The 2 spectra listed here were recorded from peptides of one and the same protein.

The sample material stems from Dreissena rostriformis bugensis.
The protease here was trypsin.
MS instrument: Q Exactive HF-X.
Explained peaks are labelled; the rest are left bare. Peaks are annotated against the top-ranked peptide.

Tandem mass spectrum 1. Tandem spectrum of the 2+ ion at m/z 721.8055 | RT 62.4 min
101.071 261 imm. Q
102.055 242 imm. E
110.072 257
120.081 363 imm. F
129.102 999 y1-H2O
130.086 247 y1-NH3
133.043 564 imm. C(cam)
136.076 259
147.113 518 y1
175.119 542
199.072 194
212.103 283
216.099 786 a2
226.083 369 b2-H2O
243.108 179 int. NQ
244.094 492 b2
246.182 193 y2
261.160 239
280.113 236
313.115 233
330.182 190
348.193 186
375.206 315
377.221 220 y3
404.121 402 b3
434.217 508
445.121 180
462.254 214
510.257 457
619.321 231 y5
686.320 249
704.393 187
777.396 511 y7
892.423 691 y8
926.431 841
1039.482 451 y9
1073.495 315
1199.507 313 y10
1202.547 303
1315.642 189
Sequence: NEC[+57.0215]FDSANQMVK [secure, 99%]

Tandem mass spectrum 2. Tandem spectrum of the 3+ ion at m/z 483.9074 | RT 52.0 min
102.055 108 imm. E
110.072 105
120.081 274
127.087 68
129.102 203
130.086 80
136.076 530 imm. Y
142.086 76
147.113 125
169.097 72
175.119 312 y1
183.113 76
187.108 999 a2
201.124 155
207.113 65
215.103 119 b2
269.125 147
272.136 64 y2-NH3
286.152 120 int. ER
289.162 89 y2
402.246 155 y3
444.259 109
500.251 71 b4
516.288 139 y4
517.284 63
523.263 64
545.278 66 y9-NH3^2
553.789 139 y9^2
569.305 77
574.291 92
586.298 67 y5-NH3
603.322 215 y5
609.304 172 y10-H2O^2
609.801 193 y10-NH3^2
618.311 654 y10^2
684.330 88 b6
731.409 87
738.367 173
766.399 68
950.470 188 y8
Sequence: DVERPSYSNLNR [secure, 99%]

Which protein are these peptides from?
Tubulin alpha chain (DPMN_057971, A0A9D4HCW2, Dreissena polymorpha).

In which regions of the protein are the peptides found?
DVERPSYSNLNR (219-230), NECFDSANQMVK (294-305).

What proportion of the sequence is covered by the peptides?
Sequence coverage is 5% (24 of 453 residues).